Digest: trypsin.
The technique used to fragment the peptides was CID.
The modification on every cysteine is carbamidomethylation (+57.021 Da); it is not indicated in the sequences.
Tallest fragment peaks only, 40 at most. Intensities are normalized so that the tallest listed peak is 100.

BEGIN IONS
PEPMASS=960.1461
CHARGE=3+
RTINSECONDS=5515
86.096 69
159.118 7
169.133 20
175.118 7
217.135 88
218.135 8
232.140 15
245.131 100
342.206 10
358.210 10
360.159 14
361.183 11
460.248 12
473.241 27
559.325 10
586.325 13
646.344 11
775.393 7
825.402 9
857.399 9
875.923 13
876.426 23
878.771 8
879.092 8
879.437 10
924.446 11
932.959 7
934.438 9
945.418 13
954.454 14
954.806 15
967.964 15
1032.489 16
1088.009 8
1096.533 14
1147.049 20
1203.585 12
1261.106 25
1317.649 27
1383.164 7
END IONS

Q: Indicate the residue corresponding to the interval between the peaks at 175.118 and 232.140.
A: The separation is 57.022, consistent with glycine (G) at residue mass 57.021.

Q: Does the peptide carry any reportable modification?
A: None to report.

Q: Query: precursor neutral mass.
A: Computed: 2877.416 Da. Method: (m/z − 1.00728) × 3.

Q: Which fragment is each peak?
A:
86.096	Imm-L/I
175.118	y1
217.135	a2
232.140	y2
245.131	b2
358.210	b3
360.159	int(MID)
361.183	y3
460.248	y4
473.241	b4
559.325	y5
586.325	b5
646.344	y6
775.393	y7
825.402	y15^2+
875.923	y16^2+
876.426	y8
878.771	y24^3+
954.454	precursor-NH3^3+
967.964	y18^2+
1032.489	y19^2+
1088.009	y20-NH3^2+
1096.533	y20^2+
1147.049	y21^2+
1203.585	y22^2+
1261.106	y23^2+
1317.649	y24^2+
1383.164	y25^2+

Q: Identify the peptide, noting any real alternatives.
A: IMIDLTQEAITGHTYDSLTESVVEGR, 0.99